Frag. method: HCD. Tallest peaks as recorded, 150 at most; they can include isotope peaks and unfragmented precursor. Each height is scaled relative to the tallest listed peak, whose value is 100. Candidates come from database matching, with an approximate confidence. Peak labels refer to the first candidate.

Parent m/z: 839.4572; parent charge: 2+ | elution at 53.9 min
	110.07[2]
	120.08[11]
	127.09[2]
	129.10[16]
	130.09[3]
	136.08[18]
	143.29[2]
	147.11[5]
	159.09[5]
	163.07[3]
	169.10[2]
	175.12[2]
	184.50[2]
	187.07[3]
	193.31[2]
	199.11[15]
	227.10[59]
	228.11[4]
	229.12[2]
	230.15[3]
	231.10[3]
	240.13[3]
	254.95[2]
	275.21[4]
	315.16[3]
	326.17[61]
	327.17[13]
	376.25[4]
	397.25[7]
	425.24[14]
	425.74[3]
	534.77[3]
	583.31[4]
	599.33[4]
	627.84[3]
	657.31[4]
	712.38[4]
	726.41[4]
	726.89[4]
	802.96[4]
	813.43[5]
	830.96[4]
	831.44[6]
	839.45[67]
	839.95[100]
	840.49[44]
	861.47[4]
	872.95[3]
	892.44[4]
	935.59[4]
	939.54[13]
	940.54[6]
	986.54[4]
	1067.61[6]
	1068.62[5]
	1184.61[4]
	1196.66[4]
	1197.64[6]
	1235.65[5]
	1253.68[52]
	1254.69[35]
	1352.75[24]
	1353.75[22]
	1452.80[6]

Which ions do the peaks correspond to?
147.11 (y_1 +K); 275.21 (y_2 +K); 376.25 (y_3 +T); 1067.61 (y_9); 1196.66 (y_10 +E); 1253.68 (y_11 +G); 1352.75 (y_12 +V); 726.41 (y_13++ +V); 227.10 (b_2 +PE); 326.17 (b_3 +V); 425.24 (b_4 +V); 129.10 (y_1-H2O); 130.09 (y_1-NH3); 1235.65 (y_11-H2O); 199.11 (a_2); 397.25 (a_4); 839.45 (p++); 187.07 (internal GE); 229.12 (internal EV); 230.15 (internal TK); 136.08 (imm. Y); 228.11 (b_2 isotope); 327.17 (b_3 isotope); 839.95 (p++ isotope); 1068.62 (y_9 isotope); 1254.69 (y_11 isotope); 1353.75 (y_12 isotope)

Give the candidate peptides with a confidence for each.
PEVVGEQVTSYLTKK 0.99

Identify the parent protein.
Cytosolic non-specific dipeptidase (CNDP2, Q96KP4), residues 350 to 364.

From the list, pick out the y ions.
y1, y2, y3, y9, y10, y11, y12 and y13.